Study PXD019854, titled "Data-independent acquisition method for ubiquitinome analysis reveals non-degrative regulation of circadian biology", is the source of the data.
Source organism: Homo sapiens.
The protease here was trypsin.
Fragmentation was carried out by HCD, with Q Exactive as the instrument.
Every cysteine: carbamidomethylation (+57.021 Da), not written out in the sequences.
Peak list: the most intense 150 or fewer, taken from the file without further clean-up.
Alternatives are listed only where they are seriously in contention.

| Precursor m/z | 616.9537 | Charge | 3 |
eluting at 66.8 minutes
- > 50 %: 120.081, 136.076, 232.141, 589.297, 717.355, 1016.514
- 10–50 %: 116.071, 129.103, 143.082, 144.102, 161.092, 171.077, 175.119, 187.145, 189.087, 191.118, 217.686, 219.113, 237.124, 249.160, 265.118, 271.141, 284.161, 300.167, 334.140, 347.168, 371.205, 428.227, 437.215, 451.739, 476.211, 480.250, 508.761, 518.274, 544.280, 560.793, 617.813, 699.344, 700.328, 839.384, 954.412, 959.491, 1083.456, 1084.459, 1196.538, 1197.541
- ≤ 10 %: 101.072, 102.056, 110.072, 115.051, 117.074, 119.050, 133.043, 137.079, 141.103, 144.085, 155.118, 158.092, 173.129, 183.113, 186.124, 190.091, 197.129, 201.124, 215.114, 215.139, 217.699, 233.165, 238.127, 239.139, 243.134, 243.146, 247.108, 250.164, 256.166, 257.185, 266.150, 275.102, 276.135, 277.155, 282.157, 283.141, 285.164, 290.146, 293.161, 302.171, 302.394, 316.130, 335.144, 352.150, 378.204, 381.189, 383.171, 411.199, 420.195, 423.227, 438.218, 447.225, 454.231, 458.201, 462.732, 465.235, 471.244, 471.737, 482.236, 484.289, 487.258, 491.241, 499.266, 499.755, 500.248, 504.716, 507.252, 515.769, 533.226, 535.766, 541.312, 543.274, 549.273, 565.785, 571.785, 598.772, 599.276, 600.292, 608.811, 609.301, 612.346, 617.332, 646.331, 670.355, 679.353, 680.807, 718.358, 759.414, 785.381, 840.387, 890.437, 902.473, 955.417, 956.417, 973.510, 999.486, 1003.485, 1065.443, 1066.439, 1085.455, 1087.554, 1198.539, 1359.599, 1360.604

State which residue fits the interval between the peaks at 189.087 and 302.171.
The gap is 113.084, which matches leucine or isoleucine (L/I), residue mass 113.084.

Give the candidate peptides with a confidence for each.
* STLSTYLEDCK[GG]FDR, probability 99%

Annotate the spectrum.
175.12 (y1); 290.15 (y2); 437.22 (y3); 219.11 (y3^2); 679.35 (y4); 839.38 (y5); 420.20 (y5^2); 954.41 (y6); 1083.46 (y7); 1196.54 (y8); 598.77 (y8^2); 1359.60 (y9); 189.09 (b2); 302.17 (b3); 158.09 (y1-NH3); 1065.44 (y7-H2O); 533.23 (y7-H2O^2); 171.08 (b2-H2O); 284.16 (b3-H2O); 161.09 (a2); 334.14 (internal STY-H2O); 352.15 (internal STY); 378.20 (internal TYL); 465.24 (internal LSTY); 102.06 (immonium E); 120.08 (immonium F); 133.04 (immonium C(cam)); 136.08 (immonium Y); 137.08 (immonium Y iso1); 190.09 (b2 iso1); 285.16 (b3-H2O iso1); 335.14 (internal STY-H2O iso1); 438.22 (y3 iso1); 599.28 (y8^2 iso1); 840.39 (y5 iso1); 955.42 (y6 iso1); 956.42 (y6 iso2); 1066.44 (y7-H2O iso1); 1084.46 (y7 iso1); 1085.46 (y7 iso2); 1197.54 (y8 iso1); 1198.54 (y8 iso2); 1360.60 (y9 iso1)

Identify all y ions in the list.
y1, y2, y3, y4, y5, y6, y7, y8 and y9.

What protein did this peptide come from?
COMM domain-containing protein 3 (COMMD3, Q9UBI1), residues 81 to 94.

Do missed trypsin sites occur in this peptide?
Zero.

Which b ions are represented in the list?
b2 and b3.